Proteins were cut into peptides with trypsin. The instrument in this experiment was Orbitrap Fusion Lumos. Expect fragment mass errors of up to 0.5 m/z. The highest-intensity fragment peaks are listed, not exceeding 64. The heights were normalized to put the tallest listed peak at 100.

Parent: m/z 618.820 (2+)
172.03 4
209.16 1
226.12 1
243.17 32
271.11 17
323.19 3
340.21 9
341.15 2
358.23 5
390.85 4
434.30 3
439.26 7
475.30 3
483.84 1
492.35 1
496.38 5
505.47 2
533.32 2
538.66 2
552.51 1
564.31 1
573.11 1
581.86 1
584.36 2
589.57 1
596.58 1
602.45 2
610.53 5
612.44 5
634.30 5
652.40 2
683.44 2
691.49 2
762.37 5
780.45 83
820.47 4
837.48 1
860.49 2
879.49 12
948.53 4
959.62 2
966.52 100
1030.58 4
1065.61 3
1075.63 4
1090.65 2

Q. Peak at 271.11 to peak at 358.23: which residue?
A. Measured gap 87.12 versus residue mass 87.03: a match to serine (S).

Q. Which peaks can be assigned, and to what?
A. 475.30 y4, 612.44 y5, 683.44 y6, 780.45 y7, 390.85 y7^2, 879.49 y8, 966.52 y9, 1065.61 y10, 172.03 b1, 271.11 b2, 358.23 b3, 948.53 y9-18, 340.21 b3-18, 439.26 b4-18, 243.17 a2

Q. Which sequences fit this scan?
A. {"[Carbamidomethyl]-NVSVPAHQAEK": "85%"}

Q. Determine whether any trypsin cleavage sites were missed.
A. No missed sites.

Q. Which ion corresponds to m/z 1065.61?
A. The m/z 1065.61 peak is y10, meaning the last 10 residues (VSVPAHQAEK), charge 1+.